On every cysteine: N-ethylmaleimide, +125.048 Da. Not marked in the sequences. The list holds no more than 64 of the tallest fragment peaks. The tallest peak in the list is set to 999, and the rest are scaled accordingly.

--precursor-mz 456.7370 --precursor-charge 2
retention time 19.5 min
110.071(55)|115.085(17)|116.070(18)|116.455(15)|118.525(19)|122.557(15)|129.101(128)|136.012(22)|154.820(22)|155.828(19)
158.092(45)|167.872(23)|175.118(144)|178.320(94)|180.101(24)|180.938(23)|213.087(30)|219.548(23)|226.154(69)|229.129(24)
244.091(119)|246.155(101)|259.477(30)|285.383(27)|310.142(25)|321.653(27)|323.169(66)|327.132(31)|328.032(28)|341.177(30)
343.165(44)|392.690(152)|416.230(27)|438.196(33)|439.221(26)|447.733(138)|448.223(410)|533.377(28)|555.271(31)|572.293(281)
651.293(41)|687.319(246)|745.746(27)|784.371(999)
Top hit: KPDNPWR (confidence 0.95)
PTMs: none | Elemental formula: C41H61N13O11 | Precursor error: -2.1 ppm | Share of listed intensity explained: 71% | Cleavages seen: 4 of 6 | Precursor neutral mass: 911.459 Da
Fragment ions:
  158.09 y1-NH3
  175.12 y1
  213.09 int(PD)
  226.15 b2
  323.17 b3-H2O
  327.13 int(PDN)
  341.18 b3
  392.69 y6++
  438.20 b4-NH3
  447.73 prec-H2O++
  448.22 prec-NH3++
  555.27 y4-NH3
  572.29 y4
  687.32 y5
  784.37 y6

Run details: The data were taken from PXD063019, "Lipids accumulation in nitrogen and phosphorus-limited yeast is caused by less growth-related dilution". Species in the dataset: Yarrowia lipolytica and Rhodotorula toruloides. Sample details: strain: IFO0880; material: cells; method: label-free data-dependent acquisition, Orbitrap Fusion Lumos. Proteins were cut into peptides with trypsin. Fragmentation by HCD.